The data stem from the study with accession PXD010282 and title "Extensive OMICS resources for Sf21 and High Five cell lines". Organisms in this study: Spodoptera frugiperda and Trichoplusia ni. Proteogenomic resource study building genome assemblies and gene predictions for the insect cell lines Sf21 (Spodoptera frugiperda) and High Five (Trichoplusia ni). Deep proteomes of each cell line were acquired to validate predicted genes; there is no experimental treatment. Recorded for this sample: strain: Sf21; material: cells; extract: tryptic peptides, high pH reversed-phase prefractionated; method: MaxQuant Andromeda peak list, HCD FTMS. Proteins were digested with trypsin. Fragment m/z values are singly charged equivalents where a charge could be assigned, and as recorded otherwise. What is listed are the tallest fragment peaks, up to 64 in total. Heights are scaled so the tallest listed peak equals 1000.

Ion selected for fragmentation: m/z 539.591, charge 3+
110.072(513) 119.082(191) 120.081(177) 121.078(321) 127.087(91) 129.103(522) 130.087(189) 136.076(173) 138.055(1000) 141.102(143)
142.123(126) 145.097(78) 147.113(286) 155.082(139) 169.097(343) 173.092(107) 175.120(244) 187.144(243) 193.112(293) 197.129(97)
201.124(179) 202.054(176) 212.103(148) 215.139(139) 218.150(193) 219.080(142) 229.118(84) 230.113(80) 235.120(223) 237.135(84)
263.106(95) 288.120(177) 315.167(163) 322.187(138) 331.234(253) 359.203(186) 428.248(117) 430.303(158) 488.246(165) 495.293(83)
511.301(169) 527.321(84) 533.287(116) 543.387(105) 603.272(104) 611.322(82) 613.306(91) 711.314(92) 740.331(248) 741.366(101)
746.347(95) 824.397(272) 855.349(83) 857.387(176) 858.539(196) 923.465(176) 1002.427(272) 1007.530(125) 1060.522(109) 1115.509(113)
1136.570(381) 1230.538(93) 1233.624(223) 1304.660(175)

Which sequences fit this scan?
ITTADIFDHDEPSR
Reliability: 99%
Lower-ranked matches: -

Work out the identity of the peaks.
- imm(H), 110.072
- imm(F), 120.081
- y1, 175.120
- a2, 187.144
- b2-18, 197.129
- b2, 215.139
- internal TAD, 288.120
- y3, 359.203
- y4, 488.246
- y5, 603.272
- y6, 740.331
- y8, 1002.427
- y9, 1115.509
- y10, 1230.538